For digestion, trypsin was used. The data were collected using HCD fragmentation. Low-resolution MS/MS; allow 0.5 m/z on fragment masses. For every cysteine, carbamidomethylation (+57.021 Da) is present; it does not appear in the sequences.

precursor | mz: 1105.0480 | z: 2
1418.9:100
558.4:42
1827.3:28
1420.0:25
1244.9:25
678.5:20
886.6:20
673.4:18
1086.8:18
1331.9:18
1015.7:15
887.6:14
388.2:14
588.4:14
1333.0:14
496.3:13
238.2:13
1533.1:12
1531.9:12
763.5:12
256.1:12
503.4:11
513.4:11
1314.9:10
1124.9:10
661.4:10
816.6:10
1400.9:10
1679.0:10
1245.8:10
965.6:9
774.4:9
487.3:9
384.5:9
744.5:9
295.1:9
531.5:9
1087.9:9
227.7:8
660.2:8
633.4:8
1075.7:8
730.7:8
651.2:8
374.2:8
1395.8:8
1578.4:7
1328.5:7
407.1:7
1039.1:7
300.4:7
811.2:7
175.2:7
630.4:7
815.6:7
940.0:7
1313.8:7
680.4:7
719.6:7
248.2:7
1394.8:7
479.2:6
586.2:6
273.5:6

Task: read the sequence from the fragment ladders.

A precursor at m/z 1105.0480 with charge 2+ means a neutral mass of 2208.081 Da.

y ladder, read from the C-terminal end, beginning with water plus a proton (19.018):
y1 175.2: +156.2 = R
y3 374.2: +199.0 = tentatively A + K/Q, order unknown
y4 487.3: +113.1 = L/I
y5 558.4: +71.1 = A
y6 673.4: +115.0 = D
y7 744.5: +71.1 = A
y8 815.6: +71.1 = A
y9 886.6: +71.0 = A
y10 1015.7: +129.1 = E
y11 1086.8: +71.1 = A
y13 1244.9: +158.1 = tentatively A + S, or G + T, order unknown
y14 1331.9: +87.0 = S
y15 1418.9: +87.0 = S
y16 1531.9: +113.0 = L/I
y17 1679.0: +147.1 = F
From the final y ion to the whole peptide (MH+): 530.1 = an unassigned stretch

b series, read from the N-terminus, beginning at a proton (1.007):
b? 256.1: +255.1 = tentatively R + V, order unknown
b? 384.5: +128.4 = K/Q
b? 531.5: +147.0 = F
b? 678.5: +147.0 = F
b? 965.6: +287.1 = tentatively M + R, or T + W, order unknown
b? 1394.8: +429.2 = an unassigned stretch

Reading, N- to C-terminus: <255.1>(K/Q)FFLSS<158.1>AEAAADAL<199.0>R (unresolved stretches are given as masses). I and L are not distinguished.

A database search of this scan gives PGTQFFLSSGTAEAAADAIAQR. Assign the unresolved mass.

255.1: PGT, 255.122 by calculation
158.1: GT, 158.069 by calculation
199.0: AQ, 199.096 by calculation
Total: 2208.081 Da calculated, 2208.081 Da from the precursor.

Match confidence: almost certain, 99%
Peak annotations:
* 175.2 = y1
* 238.2 = b3-H2O
* 256.1 = b3
* 374.2 = y3
* 384.5 = b4
* 487.3 = y4
* 503.4 = a5
* 513.4 = b5-H2O
* 531.5 = b5
* 558.4 = y5
* 661.4 = b6-NH3
* 673.4 = y6
* 678.5 = b6
* 744.5 = y7
* 763.5 = a7
* 774.4 = b7-NH3
* 815.6 = y8
* 886.6 = y9
* 887.6 = y9 iso1
* 965.6 = b9
* 1015.7 = y10
* 1086.8 = y11
* 1087.9 = y11 iso1
* 1244.9 = y13
* 1245.8 = y13 iso1
* 1313.8 = y14-H2O
* 1314.9 = y14-NH3
* 1331.9 = y14
* 1333.0 = y14 iso1
* 1394.8 = b14
* 1400.9 = y15-H2O
* 1418.9 = y15
* 1420.0 = y15 iso1
* 1531.9 = y16
* 1679.0 = y17